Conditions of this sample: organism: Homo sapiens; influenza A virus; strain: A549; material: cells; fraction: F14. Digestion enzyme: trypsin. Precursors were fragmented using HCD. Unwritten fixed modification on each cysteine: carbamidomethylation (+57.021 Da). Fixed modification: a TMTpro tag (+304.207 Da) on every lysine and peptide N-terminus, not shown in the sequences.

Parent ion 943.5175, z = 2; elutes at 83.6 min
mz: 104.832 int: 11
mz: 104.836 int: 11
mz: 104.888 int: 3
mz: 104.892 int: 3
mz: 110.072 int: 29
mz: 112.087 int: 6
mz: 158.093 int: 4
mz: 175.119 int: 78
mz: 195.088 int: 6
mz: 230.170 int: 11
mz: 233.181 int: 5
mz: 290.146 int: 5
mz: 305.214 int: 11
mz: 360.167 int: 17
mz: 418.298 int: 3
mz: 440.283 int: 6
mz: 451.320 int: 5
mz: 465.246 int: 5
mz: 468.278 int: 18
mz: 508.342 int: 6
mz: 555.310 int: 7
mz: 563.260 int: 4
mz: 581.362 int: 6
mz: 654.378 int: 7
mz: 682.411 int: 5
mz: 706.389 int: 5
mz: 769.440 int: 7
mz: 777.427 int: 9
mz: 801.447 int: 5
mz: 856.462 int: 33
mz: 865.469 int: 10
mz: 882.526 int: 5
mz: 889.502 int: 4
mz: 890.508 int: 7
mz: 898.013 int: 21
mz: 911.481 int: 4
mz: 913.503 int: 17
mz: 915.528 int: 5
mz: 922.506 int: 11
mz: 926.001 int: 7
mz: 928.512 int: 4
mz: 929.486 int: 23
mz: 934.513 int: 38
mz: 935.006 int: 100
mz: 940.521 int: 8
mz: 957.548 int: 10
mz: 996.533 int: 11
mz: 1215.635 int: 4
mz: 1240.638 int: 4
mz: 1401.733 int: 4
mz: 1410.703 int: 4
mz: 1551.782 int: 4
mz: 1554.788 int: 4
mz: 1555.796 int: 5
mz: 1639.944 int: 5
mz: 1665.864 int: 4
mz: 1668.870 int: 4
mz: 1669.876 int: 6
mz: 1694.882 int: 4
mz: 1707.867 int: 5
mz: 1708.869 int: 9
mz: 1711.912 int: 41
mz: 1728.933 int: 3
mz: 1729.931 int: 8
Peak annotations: 175.119 (y1 +R); 290.146 (y2 +D); 563.260 (y4 +LC); 929.486 (y8); 465.246 (y8++); 468.278 (b1 +Y); 555.310 (b2 +S); 654.378 (b3 +V); 801.447 (b4 +F); 957.548 (b5 +R); 1711.912 (b12); 856.462 (b12++); 158.093 (y1-NH3); 911.481 (y8-H2O); 1215.635 (y10-NH3); 1401.733 (y12-NH3); 940.521 (b5-NH3); 1694.882 (b12-NH3); 440.283 (a1); 934.513 (parent-H2O++); 935.006 (parent-NH3++); 112.087 (immonium R-NH3); 305.214 (tag ion)
Candidate: YSVFRPGVLLCDR (prob. 99%)
Mods: only the fixed ones | Elemental formula: C79[13C]7H137N21[15N]2O22S | Monoisotopic mass: 1885.0205 Da | Mass error: -0.0 ppm | Explained intensity: 58% | Bonds covered: 8 of 12 | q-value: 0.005 | Residues whose order the peaks leave open: P6-L9, L10-C11